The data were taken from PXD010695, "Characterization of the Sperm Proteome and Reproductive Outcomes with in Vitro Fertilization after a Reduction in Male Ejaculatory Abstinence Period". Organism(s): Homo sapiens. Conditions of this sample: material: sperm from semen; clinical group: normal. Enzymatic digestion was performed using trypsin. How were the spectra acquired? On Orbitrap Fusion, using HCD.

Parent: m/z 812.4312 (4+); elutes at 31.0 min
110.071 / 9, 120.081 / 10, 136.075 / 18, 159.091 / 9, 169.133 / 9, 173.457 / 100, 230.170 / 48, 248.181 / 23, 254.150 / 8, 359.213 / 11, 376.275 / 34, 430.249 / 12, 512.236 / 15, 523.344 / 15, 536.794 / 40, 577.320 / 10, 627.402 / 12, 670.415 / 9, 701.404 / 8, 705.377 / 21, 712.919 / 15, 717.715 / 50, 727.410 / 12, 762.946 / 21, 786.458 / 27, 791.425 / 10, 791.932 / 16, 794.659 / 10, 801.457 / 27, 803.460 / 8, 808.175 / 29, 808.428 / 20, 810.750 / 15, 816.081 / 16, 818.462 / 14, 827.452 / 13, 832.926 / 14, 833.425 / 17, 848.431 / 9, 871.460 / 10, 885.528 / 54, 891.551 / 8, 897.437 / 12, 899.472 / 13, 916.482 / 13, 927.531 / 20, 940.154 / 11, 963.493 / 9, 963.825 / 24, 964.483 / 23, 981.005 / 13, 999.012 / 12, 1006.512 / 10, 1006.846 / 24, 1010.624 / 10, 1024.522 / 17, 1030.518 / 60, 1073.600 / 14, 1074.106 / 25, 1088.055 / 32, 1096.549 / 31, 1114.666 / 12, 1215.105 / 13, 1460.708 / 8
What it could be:
- (tmt)-EAFQIYDK(tmt)EASGYVDRDMFFK(tmt) | 90%
Mods: a TMT 6/10/11-plex tag on the N-terminus, a TMT 6/10/11-plex tag on K8 and a TMT 6/10/11-plex tag on K21 | Elemental formula: C141[13C]12H227N30[15N]3O42S | Theoretical neutral mass: 3245.6676 Da | Mass error: +8.7 ppm | Bonds covered: 17 of 20 | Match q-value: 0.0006 | Protein match: EF-hand domain-containing protein 1 (EFHC1, Q5JVL4) | Position in protein: 581-601 | Precursor neutral mass: 3245.696 Da
Fragment annotation: y1 376.275, y2 523.344, y3 670.415, y4 801.457, y5 916.482, y6^2 536.794, y12^2 832.926, y13^2 897.437, y14^3 717.715, y16^2 1215.105, y20^3 963.493, b1 359.213, b2 430.249, b3 577.320, b4 705.377, b5 818.462, b7 1096.549, b8^2 727.410, b9^2 791.932, b10^2 827.452, b12^2 899.472, b13^2 981.005, b15^2 1088.055, b17^3 816.081, p-17^4 808.175, Imm-F 120.081, Imm-Y 136.075, tag ion 230.170, p-17^4+i 808.428, y12^2+i 833.425, y20^3+i 963.825